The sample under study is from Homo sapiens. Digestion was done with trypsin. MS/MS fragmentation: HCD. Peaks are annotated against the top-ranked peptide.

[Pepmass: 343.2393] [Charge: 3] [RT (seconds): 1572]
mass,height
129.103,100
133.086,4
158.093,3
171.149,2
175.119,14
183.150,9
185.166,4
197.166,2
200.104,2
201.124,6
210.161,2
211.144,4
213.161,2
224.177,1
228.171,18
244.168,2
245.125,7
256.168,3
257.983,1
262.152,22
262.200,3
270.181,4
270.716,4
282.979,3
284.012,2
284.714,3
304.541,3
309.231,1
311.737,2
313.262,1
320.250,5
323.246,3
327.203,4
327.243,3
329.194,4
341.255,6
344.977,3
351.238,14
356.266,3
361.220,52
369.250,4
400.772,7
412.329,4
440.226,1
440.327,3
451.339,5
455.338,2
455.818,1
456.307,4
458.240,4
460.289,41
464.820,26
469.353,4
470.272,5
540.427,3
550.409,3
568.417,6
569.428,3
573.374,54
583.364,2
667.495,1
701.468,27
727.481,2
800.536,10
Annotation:
175.119	y1
262.152	y2
361.220	y3
460.289	y4
573.374	y5
701.468	y6
351.238	y6 2+
800.536	y7
400.772	y7 2+
464.820	y8 2+
228.171	b2
327.243	b3
455.338	b4
568.417	b5
284.714	b5 2+
667.495	b6
158.093	y1-NH3
245.125	y2-NH3
455.818	y8-H2O 2+
456.307	y8-NH3 2+
210.161	b2-H2O
211.144	b2-NH3
309.231	b3-H2O
550.409	b5-H2O
540.427	a5
185.166	internal-LV-CO
213.161	internal-LV
341.255	internal-VKL
356.266	internal-KVK
440.327	internal-VKLV
469.353	internal-KVKL
Peptide: VKVKLVVSR (prob. 99%)
Mods: none
Formula: C47H90N14O11
Calculated mass: 1026.6913 Da
Intensity explained: 63%